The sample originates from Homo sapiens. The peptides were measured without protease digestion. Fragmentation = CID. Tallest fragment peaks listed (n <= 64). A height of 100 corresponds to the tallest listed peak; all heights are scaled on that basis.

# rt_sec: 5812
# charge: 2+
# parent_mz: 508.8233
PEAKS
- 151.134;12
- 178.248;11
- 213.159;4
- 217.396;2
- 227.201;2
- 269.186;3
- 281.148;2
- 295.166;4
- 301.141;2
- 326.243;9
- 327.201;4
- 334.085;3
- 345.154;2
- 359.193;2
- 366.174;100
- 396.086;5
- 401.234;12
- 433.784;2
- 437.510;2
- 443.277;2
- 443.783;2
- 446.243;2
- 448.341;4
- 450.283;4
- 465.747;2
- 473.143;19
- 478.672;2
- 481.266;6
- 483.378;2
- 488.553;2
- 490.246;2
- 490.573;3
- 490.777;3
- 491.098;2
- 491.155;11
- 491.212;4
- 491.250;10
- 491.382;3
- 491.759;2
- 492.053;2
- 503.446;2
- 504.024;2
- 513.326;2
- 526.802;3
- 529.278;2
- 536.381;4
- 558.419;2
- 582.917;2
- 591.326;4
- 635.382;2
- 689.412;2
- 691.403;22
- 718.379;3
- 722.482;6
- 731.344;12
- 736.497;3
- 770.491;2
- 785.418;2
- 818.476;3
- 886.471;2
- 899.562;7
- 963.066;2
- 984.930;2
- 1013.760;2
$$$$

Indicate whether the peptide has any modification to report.
No reportable modification.

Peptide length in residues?
Its length is 9 residues.

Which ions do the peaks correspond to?
281.148: y2 +YV, 481.266: y4 +SL, 691.403: y6 +PI, 213.159: b2 +VL, 326.243: b3 +I, 536.381: b5 +PI, 736.497: b7 +SL, 899.562: b8 +Y

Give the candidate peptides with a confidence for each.
VLIPISLYV
Est. probability: 0.99

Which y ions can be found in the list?
y2, y4 and y6.

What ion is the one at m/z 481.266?
m/z 481.266 is labelled y4, which refers to the last 4 residues (SLYV), charge 1+.